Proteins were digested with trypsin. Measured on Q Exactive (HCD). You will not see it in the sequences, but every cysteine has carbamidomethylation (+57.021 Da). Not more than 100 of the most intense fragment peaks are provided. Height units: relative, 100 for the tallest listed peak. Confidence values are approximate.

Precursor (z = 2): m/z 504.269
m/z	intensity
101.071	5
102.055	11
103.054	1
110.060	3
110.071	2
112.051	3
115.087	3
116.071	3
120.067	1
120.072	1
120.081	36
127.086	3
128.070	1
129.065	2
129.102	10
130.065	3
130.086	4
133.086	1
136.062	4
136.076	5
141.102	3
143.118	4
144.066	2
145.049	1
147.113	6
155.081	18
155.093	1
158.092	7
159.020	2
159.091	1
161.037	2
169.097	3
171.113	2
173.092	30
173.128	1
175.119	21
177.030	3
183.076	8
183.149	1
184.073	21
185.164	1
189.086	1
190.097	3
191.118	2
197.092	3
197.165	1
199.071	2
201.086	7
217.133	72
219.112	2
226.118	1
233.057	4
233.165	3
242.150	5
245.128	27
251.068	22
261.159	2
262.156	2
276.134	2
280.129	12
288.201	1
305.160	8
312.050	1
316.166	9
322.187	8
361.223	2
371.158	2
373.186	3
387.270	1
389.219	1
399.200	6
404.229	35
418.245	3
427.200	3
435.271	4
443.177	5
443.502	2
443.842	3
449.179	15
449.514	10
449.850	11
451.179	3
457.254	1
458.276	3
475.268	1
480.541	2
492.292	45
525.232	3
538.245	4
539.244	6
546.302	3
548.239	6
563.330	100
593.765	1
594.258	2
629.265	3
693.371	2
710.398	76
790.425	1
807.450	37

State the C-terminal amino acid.
R (arginine).

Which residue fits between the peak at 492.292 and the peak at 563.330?
The spacing comes out at 71.038. That corresponds to alanine (A), residue mass 71.037.

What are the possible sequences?
EAPFAGLFR - 99%

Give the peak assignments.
{"101.071": "AG-CO internal", "102.055": "a1+", "120.081": "immonium F", "129.065": "AG internal", "141.102": "AP-CO internal", "143.118": "GL-CO internal", "158.092": "y1-NH3+", "169.097": "AP internal", "171.113": "GL internal", "173.092": "a2+", "175.119": "y1+", "183.076": "b2-H2O+", "191.118": "FA-CO internal", "201.086": "b2+", "217.133": "PF-CO internal", "219.112": "FA internal", "233.165": "LF-CO internal", "242.150": "AGL internal", "245.128": "PF internal", "261.159": "LF internal", "276.134": "FAG internal", "280.129": "b3-H2O+", "305.160": "y2-NH3+", "316.166": "APF internal", "322.187": "y2+", "373.186": "PFAG internal", "389.219": "FAGL internal", "404.229": "y7++", "418.245": "y3-NH3+", "427.200": "b4-H2O+", "435.271": "y3+", "475.268": "y4-NH3+", "492.292": "y4+", "546.302": "y5-NH3+", "563.330": "y5+", "693.371": "y6-NH3+", "710.398": "y6+", "790.425": "y7-NH3+", "807.450": "y7+"}

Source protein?
Uncharacterized protein (D9Q98_008584, A0A9D4TIC8), residues 58 to 66.

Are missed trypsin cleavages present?
None present.

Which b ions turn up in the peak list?
b2.